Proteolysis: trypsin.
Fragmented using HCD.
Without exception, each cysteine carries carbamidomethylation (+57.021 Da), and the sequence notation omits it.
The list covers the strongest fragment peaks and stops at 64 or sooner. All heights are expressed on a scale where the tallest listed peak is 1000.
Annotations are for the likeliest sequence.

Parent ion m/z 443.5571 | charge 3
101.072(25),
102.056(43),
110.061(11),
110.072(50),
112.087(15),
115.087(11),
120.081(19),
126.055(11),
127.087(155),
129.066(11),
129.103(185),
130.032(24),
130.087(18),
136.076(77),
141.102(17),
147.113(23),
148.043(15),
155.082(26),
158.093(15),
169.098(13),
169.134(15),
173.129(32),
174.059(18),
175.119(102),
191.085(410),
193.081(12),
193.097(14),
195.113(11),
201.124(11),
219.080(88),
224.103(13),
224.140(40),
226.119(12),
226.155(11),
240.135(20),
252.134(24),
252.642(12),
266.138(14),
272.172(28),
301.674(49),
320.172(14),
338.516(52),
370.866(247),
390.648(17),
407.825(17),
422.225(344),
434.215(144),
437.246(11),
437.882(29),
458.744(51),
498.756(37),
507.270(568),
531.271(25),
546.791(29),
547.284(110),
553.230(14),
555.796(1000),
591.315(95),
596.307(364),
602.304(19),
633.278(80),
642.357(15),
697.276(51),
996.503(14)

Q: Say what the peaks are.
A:
175.119  y1
434.215  y3
531.271  y4
266.138  y4(2+)
602.304  y5
458.744  y8(2+)
507.270  y9(2+)
338.516  y9(3+)
555.796  y10(2+)
370.866  y10(3+)
591.315  y11(2+)
219.080  b2
158.093  y1-NH3
996.503  y9-NH3
498.756  y9-NH3(2+)
546.791  y10-H2O(2+)
547.284  y10-NH3(2+)
155.082  b2-CH4SO
252.134  b3-CH4SO
191.085  a2
422.225  precursor-CH4SO(3+)
437.882  precursor-NH3(3+)
141.102  internal-AP-CO
169.098  internal-AP
195.113  internal-PP
226.119  internal-PQ
101.072  immonium Q
112.087  immonium R-NH3

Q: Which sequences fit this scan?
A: M(+15.99)APPASRAPQMR (very high)